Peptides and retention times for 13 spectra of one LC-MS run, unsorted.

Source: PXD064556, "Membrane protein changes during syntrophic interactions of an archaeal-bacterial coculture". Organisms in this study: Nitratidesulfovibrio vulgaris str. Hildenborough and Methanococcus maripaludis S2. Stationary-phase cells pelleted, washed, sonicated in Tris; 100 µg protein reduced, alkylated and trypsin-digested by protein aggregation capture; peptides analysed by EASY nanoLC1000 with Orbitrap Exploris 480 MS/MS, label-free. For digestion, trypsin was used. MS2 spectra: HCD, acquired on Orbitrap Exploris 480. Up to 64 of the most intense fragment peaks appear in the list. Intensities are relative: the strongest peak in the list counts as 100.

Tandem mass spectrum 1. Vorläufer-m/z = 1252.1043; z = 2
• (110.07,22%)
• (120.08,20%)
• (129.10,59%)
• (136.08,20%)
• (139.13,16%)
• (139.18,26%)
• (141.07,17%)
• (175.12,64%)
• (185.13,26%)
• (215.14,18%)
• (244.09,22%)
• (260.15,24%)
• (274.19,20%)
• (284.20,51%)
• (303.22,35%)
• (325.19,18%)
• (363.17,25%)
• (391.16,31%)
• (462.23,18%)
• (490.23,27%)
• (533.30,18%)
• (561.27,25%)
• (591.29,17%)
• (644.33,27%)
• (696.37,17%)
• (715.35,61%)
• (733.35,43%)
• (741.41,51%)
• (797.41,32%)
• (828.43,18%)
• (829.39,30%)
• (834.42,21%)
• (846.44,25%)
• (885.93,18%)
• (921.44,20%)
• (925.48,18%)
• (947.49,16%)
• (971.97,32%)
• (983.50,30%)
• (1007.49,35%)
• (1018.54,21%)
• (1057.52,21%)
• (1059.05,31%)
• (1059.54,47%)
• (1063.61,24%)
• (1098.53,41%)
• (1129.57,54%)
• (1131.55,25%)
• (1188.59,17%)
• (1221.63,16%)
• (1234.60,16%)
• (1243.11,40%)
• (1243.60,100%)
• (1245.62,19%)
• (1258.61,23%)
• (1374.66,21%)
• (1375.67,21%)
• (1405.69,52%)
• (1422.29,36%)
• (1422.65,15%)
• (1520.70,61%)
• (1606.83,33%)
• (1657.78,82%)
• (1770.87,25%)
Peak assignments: Imm-H (110.07), Imm-F (120.08), Imm-Y (136.08), y1 (175.12), AI internal (185.13), b3 (244.09), y2 (303.22), a4 (363.17), b4 (391.16), a5 (462.23), b5 (490.23), y4 (533.30), b6 (561.27), y5 (696.37), b8-H2O (715.35), b8 (733.35), y6 (797.41), b9-H2O (828.43), y13++ (829.39), b9 (846.44), y14++ (885.93), y15++ (921.44), y7 (925.48), y16++ (971.97), b10 (983.50), y17++ (1007.49), b11 (1098.53), y9 (1129.57), parent-H2O++ (1243.11), parent-NH3++ (1243.60), y10 (1258.61), b13 (1374.66), b13 isotope (1375.67), y11 (1405.69), y12 (1520.70), y13 (1657.78), y14 (1770.87)
Candidate: AGDFVATAIHDFEGFQTYTEKR (near certain)
Eluted at 44.6 min

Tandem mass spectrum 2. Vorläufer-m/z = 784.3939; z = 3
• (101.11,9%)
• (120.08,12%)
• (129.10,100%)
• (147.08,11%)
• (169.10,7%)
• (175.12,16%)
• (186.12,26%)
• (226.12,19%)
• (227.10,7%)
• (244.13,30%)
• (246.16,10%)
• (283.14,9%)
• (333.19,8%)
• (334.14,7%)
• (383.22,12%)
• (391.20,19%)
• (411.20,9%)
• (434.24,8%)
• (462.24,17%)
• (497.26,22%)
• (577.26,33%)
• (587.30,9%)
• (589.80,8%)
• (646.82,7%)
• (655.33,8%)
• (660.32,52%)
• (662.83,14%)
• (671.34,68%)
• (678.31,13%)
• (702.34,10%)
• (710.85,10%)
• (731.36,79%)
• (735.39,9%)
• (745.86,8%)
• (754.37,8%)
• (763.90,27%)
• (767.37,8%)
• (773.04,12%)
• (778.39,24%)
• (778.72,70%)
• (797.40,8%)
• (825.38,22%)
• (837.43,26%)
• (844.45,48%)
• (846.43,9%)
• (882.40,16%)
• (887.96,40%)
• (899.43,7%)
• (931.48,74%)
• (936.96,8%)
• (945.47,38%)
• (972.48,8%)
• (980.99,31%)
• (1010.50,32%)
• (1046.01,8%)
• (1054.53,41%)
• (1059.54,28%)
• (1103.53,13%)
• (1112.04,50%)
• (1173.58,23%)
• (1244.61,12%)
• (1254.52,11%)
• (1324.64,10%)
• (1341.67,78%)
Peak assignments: a1 (101.11), Imm-F (120.08), PA internal (169.10), y1 (175.12), GK internal (186.12), b2-H2O (226.12), b2-NH3 (227.10), b2 (244.13), y2 (246.16), PAN internal (283.14), FGK internal (333.19), DFA internal (334.14), y3 (383.22), b3 (391.20), PANQ internal (411.20), a4 (434.24), b4 (462.24), y4 (497.26), b5 (577.26), y10++ (587.30), b11++ (589.80), b12++ (646.82), y5 (660.32), y12-NH3++ (662.83), y12++ (671.34), b6 (678.31), b13-NH3++ (702.34), b13++ (710.85), y6 (731.36), y13++ (735.39), b14-NH3++ (745.86), b14++ (754.37), y14++ (763.90), parent-H2O+++ (778.39), parent-NH3+++ (778.72), b7 (825.38), y15++ (837.43), y7 (844.45), b16++ (846.43), b8 (882.40), y16++ (887.96), y8 (931.48), y17-NH3++ (936.96), y17++ (945.47), y18-NH3++ (972.48), y18++ (980.99), b9 (1010.50), y19-NH3++ (1046.01), y19++ (1054.53), y9 (1059.54), y20-NH3++ (1103.53), y20++ (1112.04), y10 (1173.58), y11 (1244.61), y12-NH3 (1324.64), y12 (1341.67)
Candidate: KDFADTFGKPANQSLAYNHAR (near certain)
Eluted at 19.9 min

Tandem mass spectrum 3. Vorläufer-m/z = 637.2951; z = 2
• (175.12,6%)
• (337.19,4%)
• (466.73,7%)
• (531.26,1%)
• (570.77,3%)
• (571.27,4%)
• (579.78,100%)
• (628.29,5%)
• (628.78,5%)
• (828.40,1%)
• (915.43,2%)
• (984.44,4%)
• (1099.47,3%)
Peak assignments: y1 (175.12), y6++ (337.19), y9++ (466.73), y10++ (531.26), y11-H2O++ (570.77), y11-NH3++ (571.27), y11++ (579.78), parent-H2O++ (628.29), parent-NH3++ (628.78), y8-NH3 (828.40), y9-NH3 (915.43), b10 (984.44), b11 (1099.47)
Candidate: DPESGDRIGGDR (near certain)
Eluted at 8.8 min

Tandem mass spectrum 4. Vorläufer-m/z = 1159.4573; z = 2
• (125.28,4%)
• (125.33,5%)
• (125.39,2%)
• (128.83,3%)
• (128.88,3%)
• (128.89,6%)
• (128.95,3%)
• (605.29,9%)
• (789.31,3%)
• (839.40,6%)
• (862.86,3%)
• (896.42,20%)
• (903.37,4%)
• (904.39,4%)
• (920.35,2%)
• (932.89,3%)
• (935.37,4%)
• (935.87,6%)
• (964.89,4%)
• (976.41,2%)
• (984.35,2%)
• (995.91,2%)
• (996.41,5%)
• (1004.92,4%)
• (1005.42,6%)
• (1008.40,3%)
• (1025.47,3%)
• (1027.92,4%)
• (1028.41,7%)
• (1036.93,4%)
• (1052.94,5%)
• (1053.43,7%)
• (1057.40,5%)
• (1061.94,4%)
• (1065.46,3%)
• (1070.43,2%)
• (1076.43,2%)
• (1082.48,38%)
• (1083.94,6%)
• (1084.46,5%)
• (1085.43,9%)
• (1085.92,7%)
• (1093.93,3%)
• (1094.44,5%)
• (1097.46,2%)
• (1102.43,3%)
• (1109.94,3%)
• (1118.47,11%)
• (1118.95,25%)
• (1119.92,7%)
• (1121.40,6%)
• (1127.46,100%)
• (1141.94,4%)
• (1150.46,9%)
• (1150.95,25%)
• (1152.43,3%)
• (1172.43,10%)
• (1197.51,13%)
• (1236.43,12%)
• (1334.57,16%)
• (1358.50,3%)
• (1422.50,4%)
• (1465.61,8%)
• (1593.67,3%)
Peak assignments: y5 (605.29), y7 (839.40), y15++ (862.86), y8 (896.42), b10-CH4SO (920.35), y17-CH4SO++ (932.89), b18++ (935.37), b18++ isotope (935.87), y17++ (964.89), b10 (984.35), y19-CH4SO++ (1004.92), y19-CH4SO++ isotope (1005.42), y18++ (1008.40), y9 (1025.47), b20++ (1027.92), y19-NH3++ (1028.41), y19++ (1036.93), b11-CH4SO (1057.40), y10-NH3 (1065.46), y20-CH4SO++ (1070.43), b21-NH3++ (1076.43), y10 (1082.48), y20-NH3++ (1093.93), y20-NH3++ isotope (1094.44), y20++ (1102.43), b11 (1121.40), parent-CH4SO++ (1127.46), parent-H2O++ (1150.46), parent-NH3++ (1150.95), b12-CH4SO (1172.43), y11 (1197.51), b12 (1236.43), y12 (1334.57), b14-CH4SO (1358.50), b14 (1422.50), y13 (1465.61), y14 (1593.67)
Candidate: GGMGSGM[Oxidation]MQMHDGEGPHRGQNM (very likely) or GGMGSGMM[Oxidation]QMHDGEGPHRGQNM (long shot)
The doubt is over which residue is modified.
Eluted at 12.2 min

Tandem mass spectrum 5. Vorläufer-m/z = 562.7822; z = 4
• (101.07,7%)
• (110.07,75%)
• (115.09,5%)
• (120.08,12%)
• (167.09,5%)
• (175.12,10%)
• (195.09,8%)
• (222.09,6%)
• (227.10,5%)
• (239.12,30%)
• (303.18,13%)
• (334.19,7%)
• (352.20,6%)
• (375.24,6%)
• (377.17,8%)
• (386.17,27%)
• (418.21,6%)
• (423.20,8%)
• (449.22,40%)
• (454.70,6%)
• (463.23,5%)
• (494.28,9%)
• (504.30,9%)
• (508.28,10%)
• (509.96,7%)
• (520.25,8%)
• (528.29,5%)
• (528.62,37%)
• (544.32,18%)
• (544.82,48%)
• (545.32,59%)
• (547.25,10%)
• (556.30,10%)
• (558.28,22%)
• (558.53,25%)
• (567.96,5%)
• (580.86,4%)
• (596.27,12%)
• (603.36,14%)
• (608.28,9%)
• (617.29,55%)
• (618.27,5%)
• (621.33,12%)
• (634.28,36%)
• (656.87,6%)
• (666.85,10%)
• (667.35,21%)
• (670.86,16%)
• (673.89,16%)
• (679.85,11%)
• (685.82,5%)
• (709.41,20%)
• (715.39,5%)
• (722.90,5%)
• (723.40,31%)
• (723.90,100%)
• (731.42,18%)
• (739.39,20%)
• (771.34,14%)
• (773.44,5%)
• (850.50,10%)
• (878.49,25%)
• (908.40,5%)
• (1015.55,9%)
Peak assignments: Imm-Q (101.07), Imm-H (110.07), Imm-F (120.08), y1 (175.12), PE internal (227.10), y3 (303.18), y7-H2O++ (377.17), y7++ (386.17), y4 (418.21), y8++ (454.70), HPEV internal (463.23), b4 (504.30), b8++ (508.28), y5 (547.25), parent-H2O++++ (558.28), parent-NH3++++ (558.53), b14+++ (567.96), b5 (603.36), y11-H2O++ (608.28), y11++ (617.29), b10++ (621.33), y6 (634.28), b11++ (670.86), y12++ (685.82), b6 (731.42), b12++ (739.39), y7 (771.34), a7 (850.50), b7 (878.49), y8 (908.40), b8 (1015.55)
Candidate: RIYAVQFHPEVHHSEDGAR (near certain)
Eluted at 13.9 min

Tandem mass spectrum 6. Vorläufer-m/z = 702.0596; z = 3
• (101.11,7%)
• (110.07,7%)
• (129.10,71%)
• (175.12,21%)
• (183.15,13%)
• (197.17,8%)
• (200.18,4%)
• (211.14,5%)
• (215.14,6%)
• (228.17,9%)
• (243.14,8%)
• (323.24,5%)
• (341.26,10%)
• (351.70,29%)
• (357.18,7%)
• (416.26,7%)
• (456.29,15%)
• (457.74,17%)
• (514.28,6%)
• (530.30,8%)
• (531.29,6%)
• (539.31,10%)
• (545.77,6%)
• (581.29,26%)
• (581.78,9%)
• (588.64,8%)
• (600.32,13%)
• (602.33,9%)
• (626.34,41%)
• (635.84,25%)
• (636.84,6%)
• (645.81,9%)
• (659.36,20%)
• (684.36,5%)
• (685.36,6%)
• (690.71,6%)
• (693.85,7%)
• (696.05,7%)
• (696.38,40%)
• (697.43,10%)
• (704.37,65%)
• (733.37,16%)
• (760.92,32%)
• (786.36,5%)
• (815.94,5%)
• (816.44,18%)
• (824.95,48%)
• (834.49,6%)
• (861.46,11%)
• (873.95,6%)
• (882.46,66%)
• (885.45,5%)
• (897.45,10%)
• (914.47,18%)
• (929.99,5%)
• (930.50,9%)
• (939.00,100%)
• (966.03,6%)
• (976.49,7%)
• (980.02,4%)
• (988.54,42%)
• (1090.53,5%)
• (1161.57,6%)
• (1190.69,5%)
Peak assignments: a1 (101.11), Imm-H (110.07), y1 (175.12), a2 (200.18), b2-NH3 (211.14), EL-CO internal (215.14), b2 (228.17), EL internal (243.14), b3-H2O (323.24), b3 (341.26), y5++ (351.70), IDQ internal (357.18), b4 (456.29), y7++ (457.74), y8++ (514.28), b10-H2O++ (530.30), b10++ (539.31), y15+++ (588.64), y10++ (600.32), y16+++ (626.34), y11++ (635.84), y17+++ (659.36), parent-H2O+++ (696.05), parent-NH3+++ (696.38), b6 (697.43), y12++ (704.37), y13++ (760.92), y14-H2O++ (815.94), y14-NH3++ (816.44), y14++ (824.95), b7 (834.49), y15-NH3++ (873.95), y15++ (882.46), y7-NH3 (897.45), y7 (914.47), y16-H2O++ (929.99), y16-NH3++ (930.50), y16++ (939.00), y17-NH3++ (980.02), y17++ (988.54), b11 (1190.69)
Candidate: KVIDQLHATALPDEELRR (near certain)
Eluted at 21.0 min

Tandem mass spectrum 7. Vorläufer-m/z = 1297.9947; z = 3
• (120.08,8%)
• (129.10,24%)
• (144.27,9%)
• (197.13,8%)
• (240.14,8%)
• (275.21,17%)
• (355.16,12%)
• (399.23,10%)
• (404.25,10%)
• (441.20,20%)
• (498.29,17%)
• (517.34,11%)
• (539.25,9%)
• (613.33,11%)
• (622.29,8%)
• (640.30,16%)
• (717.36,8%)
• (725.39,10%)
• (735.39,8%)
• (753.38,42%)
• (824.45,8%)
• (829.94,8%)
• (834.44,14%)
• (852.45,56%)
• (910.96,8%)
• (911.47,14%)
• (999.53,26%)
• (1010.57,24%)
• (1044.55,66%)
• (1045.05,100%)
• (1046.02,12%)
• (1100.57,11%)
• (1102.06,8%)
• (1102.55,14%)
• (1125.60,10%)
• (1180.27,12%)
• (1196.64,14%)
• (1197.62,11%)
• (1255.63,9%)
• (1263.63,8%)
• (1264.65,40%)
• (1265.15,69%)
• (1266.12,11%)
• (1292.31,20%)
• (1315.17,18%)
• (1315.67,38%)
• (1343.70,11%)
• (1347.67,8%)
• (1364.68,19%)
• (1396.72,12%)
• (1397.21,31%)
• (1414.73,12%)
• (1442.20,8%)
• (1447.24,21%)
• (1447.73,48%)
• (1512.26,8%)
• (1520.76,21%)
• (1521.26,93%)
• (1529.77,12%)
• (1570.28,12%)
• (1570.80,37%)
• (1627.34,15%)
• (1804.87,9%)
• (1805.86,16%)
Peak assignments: Imm-F (120.08), y1-H2O (129.10), PV internal (197.13), b2 (240.14), y2 (275.21), b3 (355.16), PSTL internal (399.23), y3 (404.25), PVED internal (441.20), PSTLV internal (498.29), y4 (517.34), b5 (539.25), b6-H2O (622.29), b6 (640.30), a7 (725.39), b7 (753.38), a8 (824.45), b8-H2O (834.44), b8 (852.45), y15++ (910.96), y15++ isotope (911.47), b9 (999.53), y8 (1010.57), y18++ (1044.55), y18++ isotope (1045.05), b10 (1100.57), y19++ (1102.06), y9 (1125.60), y10 (1196.64), y22-H2O++ (1255.63), b11 (1263.63), y22++ (1264.65), y22++ isotope (1265.15), b23-H2O++ (1266.12), parent-NH3+++ (1292.31), y23++ (1315.17), y23++ isotope (1315.67), y11 (1343.70), b12-NH3 (1347.67), b12 (1364.68), y24++ (1396.72), y12 (1414.73), y25++ (1447.24), y25++ isotope (1447.73), y26-NH3++ (1512.26), y26++ (1520.76), y13 (1529.77), y27++ (1570.28), y27++ isotope (1570.80), b16 (1804.87)
Candidate: [Gln->pyro-Glu]-QKDPSTLVFTYTPVEDPAVYKDAFADFQAFLEKK (near certain)
Eluted at 53.7 min

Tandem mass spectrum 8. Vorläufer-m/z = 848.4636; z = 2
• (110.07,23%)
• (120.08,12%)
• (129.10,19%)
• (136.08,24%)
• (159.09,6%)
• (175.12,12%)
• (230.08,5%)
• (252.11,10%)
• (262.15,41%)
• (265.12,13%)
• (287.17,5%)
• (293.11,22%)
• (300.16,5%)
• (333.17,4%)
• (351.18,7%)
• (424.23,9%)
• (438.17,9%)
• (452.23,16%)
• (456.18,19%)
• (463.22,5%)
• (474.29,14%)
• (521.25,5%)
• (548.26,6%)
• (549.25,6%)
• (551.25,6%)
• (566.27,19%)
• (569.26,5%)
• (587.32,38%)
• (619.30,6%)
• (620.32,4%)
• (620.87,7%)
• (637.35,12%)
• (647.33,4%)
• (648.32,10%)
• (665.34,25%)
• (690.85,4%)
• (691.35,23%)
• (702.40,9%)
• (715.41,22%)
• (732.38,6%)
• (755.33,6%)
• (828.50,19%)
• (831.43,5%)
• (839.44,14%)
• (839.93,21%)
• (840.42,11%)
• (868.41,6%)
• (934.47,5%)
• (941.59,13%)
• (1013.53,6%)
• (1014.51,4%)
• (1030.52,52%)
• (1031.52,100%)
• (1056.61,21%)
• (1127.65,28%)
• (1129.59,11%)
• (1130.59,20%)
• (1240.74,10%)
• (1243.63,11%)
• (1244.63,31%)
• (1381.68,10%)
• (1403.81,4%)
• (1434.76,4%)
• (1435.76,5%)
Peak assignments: Imm-Y (136.08), y1 (175.12), y2 (262.15), a2 (265.12), b2 (293.11), LAD internal (300.16), b3-H2O (438.17), b3 (456.18), YLAD internal (463.22), b4-H2O (551.25), b4 (569.26), y5 (587.32), y11++ (620.87), y12++ (702.40), y6 (715.41), b6 (755.33), y7 (828.50), a7 (840.42), b7 (868.41), y8 (941.59), y9 (1056.61), y10 (1127.65), y11 (1240.74), b12 (1434.76), b12 isotope (1435.76)
Candidate: EYYLADLLKPLDSR (very likely)
Eluted at 42.0 min

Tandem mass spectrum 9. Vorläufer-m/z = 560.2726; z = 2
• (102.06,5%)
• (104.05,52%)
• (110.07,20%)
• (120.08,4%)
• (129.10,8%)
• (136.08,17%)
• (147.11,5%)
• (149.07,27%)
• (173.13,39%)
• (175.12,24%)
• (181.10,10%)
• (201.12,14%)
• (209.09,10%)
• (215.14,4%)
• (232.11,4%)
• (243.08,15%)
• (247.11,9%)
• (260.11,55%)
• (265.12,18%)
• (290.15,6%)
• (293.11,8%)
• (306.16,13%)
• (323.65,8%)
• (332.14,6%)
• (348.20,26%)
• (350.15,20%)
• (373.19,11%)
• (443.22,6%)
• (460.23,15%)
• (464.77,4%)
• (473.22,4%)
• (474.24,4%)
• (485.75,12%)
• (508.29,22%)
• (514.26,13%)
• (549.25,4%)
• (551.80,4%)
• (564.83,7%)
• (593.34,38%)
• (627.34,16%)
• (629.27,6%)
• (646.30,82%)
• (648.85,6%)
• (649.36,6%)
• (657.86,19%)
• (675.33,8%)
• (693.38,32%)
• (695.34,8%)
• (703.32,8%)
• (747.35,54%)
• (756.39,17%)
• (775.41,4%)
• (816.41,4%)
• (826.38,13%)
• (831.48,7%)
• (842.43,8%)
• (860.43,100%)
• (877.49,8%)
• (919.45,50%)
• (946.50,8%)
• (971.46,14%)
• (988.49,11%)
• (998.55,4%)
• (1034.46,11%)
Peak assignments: Imm-E (102.06), Imm-M (104.05), y1 (175.12), LT internal (215.14), a2 (232.11), b2-NH3 (243.08), b2 (260.11), y2 (306.16), y5++ (323.65), b3 (373.19), b4 (474.24), y8-H2O++ (485.75), y4 (549.25), y5-NH3 (629.27), y5 (646.30), y6 (747.35), y7-H2O (842.43), y7 (860.43), y8-NH3 (971.46), y8 (988.49)
Candidate: MQLTPNEMR (near certain)
Eluted at 19.6 min

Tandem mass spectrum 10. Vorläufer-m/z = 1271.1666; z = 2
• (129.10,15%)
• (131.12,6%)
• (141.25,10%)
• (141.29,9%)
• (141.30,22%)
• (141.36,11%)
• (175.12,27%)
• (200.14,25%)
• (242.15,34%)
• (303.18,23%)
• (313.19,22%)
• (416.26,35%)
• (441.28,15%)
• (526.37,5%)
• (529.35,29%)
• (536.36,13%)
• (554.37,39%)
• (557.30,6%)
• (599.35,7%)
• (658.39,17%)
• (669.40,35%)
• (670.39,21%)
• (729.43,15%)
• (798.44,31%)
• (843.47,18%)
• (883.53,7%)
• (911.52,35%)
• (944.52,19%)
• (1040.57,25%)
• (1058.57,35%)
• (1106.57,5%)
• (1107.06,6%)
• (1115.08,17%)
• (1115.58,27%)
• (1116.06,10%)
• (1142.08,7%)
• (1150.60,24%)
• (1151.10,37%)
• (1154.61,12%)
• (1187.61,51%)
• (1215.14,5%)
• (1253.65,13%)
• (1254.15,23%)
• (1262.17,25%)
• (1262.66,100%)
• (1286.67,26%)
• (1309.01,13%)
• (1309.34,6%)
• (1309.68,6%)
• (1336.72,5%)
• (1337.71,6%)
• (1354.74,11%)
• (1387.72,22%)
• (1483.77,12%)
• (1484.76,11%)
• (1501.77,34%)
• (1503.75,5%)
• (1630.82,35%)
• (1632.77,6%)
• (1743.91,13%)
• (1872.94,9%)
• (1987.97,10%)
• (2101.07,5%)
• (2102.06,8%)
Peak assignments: y1 (175.12), AK internal (200.14), b2 (242.15), y2 (303.18), b3 (313.19), y3 (416.26), b4 (441.28), y4 (529.35), b5-H2O (536.36), b5 (554.37), y5 (658.39), b6 (669.40), y6 (729.43), b7 (798.44), y7 (843.47), a8 (883.53), b8 (911.52), y8 (944.52), b9 (1040.57), y9 (1058.57), y19-NH3++ (1106.57), y19++ (1115.08), y19++ isotope (1115.58), y20-NH3++ (1142.08), y20++ (1150.60), y20++ isotope (1151.10), b10 (1154.61), y10 (1187.61), parent-H2O++ (1262.17), parent-NH3++ (1262.66), y11 (1286.67), b12-H2O (1336.72), b12-NH3 (1337.71), b12 (1354.74), y12 (1387.72), b13 (1483.77), y13 (1501.77), y14 (1630.82), y15 (1743.91), y16 (1872.94), y17 (1987.97)
Candidate: LQAKLDEIENTVENTNAEIIQR (near certain)
Eluted at 32.4 min

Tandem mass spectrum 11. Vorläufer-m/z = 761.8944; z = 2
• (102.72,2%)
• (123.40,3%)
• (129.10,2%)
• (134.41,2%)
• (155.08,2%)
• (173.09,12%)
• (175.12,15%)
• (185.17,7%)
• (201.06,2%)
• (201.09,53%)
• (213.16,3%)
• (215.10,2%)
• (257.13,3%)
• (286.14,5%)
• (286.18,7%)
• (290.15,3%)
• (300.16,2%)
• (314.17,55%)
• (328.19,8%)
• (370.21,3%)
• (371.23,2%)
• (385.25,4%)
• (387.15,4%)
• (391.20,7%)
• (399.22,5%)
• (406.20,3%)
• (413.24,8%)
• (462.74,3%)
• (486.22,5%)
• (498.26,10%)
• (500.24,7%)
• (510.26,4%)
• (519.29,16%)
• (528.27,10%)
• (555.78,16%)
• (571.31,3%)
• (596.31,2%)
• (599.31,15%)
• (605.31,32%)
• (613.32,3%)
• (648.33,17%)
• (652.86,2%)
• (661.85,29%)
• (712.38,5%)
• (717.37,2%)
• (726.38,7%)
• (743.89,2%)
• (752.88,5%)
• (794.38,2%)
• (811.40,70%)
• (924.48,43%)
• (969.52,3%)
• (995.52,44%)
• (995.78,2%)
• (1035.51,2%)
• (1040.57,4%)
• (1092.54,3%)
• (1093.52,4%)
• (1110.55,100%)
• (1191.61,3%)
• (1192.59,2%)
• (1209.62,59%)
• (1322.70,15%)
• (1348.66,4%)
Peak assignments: a2 (173.09), y1 (175.12), IV-CO internal (185.17), b2 (201.09), IV internal (213.16), VD internal (215.10), VDA internal (286.14), a3 (286.18), y2 (290.15), DAI internal (300.16), b3 (314.17), IVD internal (328.19), y3 (391.20), IVDA internal (399.22), y6++ (406.20), b4 (413.24), y7++ (462.74), y8++ (498.26), b5-H2O (510.26), y4 (519.29), b5 (528.27), y9++ (555.78), a6 (571.31), b6 (599.31), y10++ (605.31), y5 (648.33), y11++ (661.85), y12-H2O++ (717.37), y12++ (726.38), parent-H2O++ (752.88), y6-NH3 (794.38), y6 (811.40), y7 (924.48), y8 (995.52), y9-H2O (1092.54), y9-NH3 (1093.52), y9 (1110.55), y10-H2O (1191.61), y10-NH3 (1192.59), y10 (1209.62), y11 (1322.70), b12 (1348.66)
Candidate: AEIVDAIYEKTDR (near certain)
Eluted at 24.3 min

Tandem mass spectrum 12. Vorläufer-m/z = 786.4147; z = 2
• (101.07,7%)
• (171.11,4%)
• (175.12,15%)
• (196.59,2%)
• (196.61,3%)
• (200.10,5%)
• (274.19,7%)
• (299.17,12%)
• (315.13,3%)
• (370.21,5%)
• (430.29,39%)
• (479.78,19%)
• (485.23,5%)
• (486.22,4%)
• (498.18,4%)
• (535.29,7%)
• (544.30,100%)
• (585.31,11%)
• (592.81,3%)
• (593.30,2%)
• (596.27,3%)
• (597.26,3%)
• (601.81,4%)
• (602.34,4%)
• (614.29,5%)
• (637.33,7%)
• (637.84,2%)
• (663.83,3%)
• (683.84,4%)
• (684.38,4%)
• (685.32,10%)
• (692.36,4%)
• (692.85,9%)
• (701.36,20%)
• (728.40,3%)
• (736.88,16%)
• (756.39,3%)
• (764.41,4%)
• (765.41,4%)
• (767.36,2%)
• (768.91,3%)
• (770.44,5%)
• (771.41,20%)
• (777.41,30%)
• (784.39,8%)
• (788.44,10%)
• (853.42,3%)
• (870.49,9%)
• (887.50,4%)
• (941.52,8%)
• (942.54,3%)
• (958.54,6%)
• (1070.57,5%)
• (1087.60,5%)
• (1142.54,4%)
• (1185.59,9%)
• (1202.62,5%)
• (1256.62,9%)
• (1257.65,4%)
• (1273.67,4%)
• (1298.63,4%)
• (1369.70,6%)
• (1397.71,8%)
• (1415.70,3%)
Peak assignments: Imm-Q (101.07), b2 (171.11), y1 (175.12), AQ internal (200.10), y2 (274.19), b3 (299.17), QAD internal (315.13), b4 (370.21), y3 (430.29), y9++ (479.78), b5 (485.23), y10-H2O++ (535.29), y10++ (544.30), y5-NH3 (585.31), y11-H2O++ (592.81), y11-NH3++ (593.30), b6-H2O (596.27), y11++ (601.81), y5 (602.34), b6 (614.29), y12++ (637.33), y6-NH3 (684.38), b7 (685.32), y13-H2O++ (692.36), y13-NH3++ (692.85), y13++ (701.36), y14++ (736.88), a8 (756.39), b8-NH3 (767.36), y7-H2O (770.44), y7-NH3 (771.41), parent-H2O++ (777.41), b8 (784.39), y7 (788.44), b9-H2O (853.42), y8-NH3 (870.49), y8 (887.50), y9-NH3 (941.52), y9 (958.54), y10-NH3 (1070.57), y10 (1087.60), b12 (1142.54), y11-NH3 (1185.59), y11 (1202.62), y12-NH3 (1256.62), y12 (1273.67), b13 (1298.63), b14 (1397.71)
Candidate: VAQADEAVSVGDRVR (near certain)
Eluted at 15.3 min

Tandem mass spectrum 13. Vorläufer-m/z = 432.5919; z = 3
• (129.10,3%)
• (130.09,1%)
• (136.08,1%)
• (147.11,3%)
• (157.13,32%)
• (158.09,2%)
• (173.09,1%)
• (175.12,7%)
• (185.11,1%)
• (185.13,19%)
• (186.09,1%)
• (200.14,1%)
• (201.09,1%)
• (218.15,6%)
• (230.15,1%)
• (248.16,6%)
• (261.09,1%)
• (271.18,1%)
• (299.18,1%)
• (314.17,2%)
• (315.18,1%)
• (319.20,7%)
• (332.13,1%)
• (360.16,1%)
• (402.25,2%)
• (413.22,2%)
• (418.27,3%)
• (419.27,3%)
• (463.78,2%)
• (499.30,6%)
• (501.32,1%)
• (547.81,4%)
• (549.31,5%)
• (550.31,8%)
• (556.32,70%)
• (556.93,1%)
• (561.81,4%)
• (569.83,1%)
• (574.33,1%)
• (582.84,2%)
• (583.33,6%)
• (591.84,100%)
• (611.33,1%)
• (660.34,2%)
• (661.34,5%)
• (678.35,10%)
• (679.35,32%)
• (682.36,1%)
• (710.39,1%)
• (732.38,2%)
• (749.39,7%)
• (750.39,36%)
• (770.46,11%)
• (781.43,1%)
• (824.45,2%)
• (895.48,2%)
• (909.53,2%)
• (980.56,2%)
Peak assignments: a2 (157.13), y1-NH3 (158.09), TA internal (173.09), y1 (175.12), b2 (185.13), AN internal (186.09), a3 (271.18), b3 (299.18), y3 (402.25), y8++ (463.78), y9++ (499.30), y4 (501.32), y10-NH3++ (547.81), y10++ (556.32), y11-H2O++ (582.84), y11-NH3++ (583.33), y11++ (591.84), y7 (770.46), y8-NH3 (909.53), y9-NH3 (980.56)
Candidate: IANARPTAVNLR (near certain)
Another precursor seems to contribute: LAEMVATK/2 at m/z 431.74, with y1 (147.11), y2 (248.16), y3 (319.20), y4 (418.27), y5 (549.31), y6 (678.35), y7 (749.39)
Eluted at 13.1 min